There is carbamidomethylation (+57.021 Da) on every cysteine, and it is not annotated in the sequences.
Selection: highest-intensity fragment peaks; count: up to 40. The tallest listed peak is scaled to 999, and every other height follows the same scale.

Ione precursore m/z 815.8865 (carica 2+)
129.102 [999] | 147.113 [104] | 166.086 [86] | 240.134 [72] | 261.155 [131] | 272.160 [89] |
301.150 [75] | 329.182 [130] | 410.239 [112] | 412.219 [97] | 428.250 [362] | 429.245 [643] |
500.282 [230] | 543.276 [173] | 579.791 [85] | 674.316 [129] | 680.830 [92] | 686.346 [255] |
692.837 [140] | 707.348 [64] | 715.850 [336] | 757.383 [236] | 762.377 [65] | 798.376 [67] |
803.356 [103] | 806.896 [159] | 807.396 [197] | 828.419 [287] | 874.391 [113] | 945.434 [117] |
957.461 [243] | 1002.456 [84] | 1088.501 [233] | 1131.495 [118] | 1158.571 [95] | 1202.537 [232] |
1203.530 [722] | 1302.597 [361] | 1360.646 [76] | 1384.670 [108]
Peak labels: 129.102 y1-H2O, 147.113 y1, 240.134 int. APA, 261.155 y2, 329.182 b3, 410.239 b4-H2O, 412.219 y4-NH3, 428.250 b4, 429.245 y4, 500.282 y5, 543.276 b5, 674.316 b6, 686.346 y7, 715.850 y14²⁺, 757.383 y8, 803.356 b7, 828.419 y9, 874.391 b8, 945.434 b9, 957.461 y10, 1002.456 b10, 1088.501 y11, 1131.495 b11, 1202.537 b12, 1203.530 y12, 1302.597 y13
Top hit: AEKVDMEAAGEAPANK [99%]
PTMs: none | Calculated mass: 1629.7668 Da | Error: -5.1 ppm | Bond coverage: 13 of 15 | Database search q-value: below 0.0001 | From protein: Small ribosomal subunit protein uS2 (rpsB, A0AB37MFR7) | Residues: 230-245 | Precursor neutral mass: 1629.758 Da | Stretches of unproven order: A1-E2, P13-A14

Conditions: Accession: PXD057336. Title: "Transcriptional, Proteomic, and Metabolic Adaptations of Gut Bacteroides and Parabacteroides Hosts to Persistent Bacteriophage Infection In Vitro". Proteins were proteolysed with trypsin. The fragmentation method was HCD, and the measurements were made on Orbitrap Exploris 480.